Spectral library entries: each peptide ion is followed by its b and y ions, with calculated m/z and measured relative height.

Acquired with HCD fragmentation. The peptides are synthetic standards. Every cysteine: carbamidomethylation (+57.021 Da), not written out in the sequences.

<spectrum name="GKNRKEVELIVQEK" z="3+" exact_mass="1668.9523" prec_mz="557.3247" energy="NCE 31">
<Mz>147.113 186.124 276.155 357.206 404.214 406.741 471.262 503.282 527.804 584.346 616.366 633.880 697.909 729.451 742.925 858.493 957.562</Mz>
<h>286 143 214 357 286 500 786 571 786 1000 643 357 143 571 500 286 143</h>
<ann>"y1" "b2" "y2" "b6++" "y3" "b7++" "b8++" "y4" "b9++" "b10++" "y5" "b11++" "b12++" "y6" "y12++" "y7" "y8"</ann>
</spectrum>

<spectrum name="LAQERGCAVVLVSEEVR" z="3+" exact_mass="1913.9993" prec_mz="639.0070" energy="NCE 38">
<Mz>175.119 185.128 274.187 313.187 403.230 408.195 443.714 493.248 532.273 598.331 619.305 718.373 815.383 831.457 865.946 886.420 901.465 930.525 985.488 1029.594 1084.557 1100.631 1197.641</Mz>
<h>330 100 470 30 160 60 130 30 170 60 1000 890 120 810 110 630 80 430 600 50 330 20 80</h>
<ann>"y1" "b2" "y2" "b3" "y3" "b7++" "b8++" "b9++" "y4" "b5" "y5" "y6" "b7" "y7" "y15++" "b8" "y16++" "y8" "b9" "y9" "b10" "y10" "b11"</ann>
</spectrum>

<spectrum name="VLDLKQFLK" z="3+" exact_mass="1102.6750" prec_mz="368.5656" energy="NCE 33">
<Mz>147.113 213.160 260.197 328.187 332.213 388.755 407.265 446.269 502.811 535.324 663.419 697.424 776.503 891.530</Mz>
<h>917 188 344 115 125 531 458 323 188 667 1000 31 375 396</h>
<ann>"y1" "b2" "y2" "b3" "y5++" "y6++" "y3" "y7++" "y8++" "y4" "y5" "b6" "y6" "y7"</ann>
</spectrum>